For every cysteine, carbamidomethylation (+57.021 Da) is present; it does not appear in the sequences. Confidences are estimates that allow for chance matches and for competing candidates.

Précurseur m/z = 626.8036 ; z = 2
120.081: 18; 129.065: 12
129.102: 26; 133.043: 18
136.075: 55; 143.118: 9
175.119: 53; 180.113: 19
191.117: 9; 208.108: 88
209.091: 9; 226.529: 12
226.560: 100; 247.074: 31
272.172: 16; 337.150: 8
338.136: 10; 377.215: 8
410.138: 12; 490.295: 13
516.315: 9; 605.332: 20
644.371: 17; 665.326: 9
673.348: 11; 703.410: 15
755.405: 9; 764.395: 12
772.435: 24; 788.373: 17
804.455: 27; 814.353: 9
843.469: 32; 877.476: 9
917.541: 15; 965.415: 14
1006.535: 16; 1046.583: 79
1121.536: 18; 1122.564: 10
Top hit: MDYAQQLVER
Est. probability: 99%
Error: +0.7 ppm; Matched intensity: 29%; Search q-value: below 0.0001; Measured neutral mass: 1251.593 Da
What each peak is:
| m/z | ion |
|---|---|
| 175.12 | y1 |
| 516.32 | y4 |
| 644.37 | y5 |
| 772.44 | y6 |
| 843.47 | y7 |
| 1006.54 | y8 |
| 247.07 | b2 |
| 410.14 | b3 |
| 755.41 | y6-NH3 |
| 136.08 | imm Y |

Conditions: organism=Fervidobacterium pennivorans DSM 9078. The sample: strain: DSM 9078; genome: CP003260. Digestion was done with trypsin. Spectra from Orbitrap Exploris 480.